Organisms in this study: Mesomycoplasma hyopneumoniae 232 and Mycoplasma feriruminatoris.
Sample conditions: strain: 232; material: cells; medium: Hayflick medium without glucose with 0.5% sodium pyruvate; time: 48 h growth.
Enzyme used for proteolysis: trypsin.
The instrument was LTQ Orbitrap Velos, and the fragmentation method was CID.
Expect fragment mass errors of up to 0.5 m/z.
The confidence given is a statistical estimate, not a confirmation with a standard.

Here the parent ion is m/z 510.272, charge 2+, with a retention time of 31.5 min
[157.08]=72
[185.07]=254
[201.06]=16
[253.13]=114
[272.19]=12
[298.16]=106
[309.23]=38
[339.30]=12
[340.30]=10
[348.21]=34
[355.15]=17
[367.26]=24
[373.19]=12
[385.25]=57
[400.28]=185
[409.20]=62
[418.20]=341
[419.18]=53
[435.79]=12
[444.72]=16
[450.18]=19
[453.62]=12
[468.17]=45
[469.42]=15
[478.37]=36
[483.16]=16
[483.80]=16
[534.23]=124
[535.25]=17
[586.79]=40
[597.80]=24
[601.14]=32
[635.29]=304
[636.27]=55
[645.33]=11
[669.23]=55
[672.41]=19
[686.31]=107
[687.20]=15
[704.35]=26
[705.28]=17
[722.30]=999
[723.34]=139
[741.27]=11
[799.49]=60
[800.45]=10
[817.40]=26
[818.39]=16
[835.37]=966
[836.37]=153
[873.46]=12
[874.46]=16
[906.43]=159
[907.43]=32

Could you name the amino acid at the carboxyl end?
Lysine, written K.

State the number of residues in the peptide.
Peptide length = 10 residues.

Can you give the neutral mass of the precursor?
From (m/z − 1.00728) × 2 we get 1018.529 Da.

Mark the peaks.
y3 = 348.21, y4 = 419.18, y5 = 534.23, y6 = 635.29, y7 = 722.30, y8 = 835.37, y8²⁺ = 418.20, y9 = 906.43, b2 = 185.07, b3 = 298.16, b4 = 385.25, y6-H2O²⁺ = 309.23, y7-H2O = 704.35, y8-H2O = 817.40, y8-H2O²⁺ = 409.20, b4-H2O = 367.26, b5-H2O = 468.17, a2 = 157.08, y5 13C = 535.25, y6 13C = 636.27, y7 13C = 723.34, y8 13C = 836.37, y9 13C = 907.43

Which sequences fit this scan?
IAISTDASNK
Probability: 0.99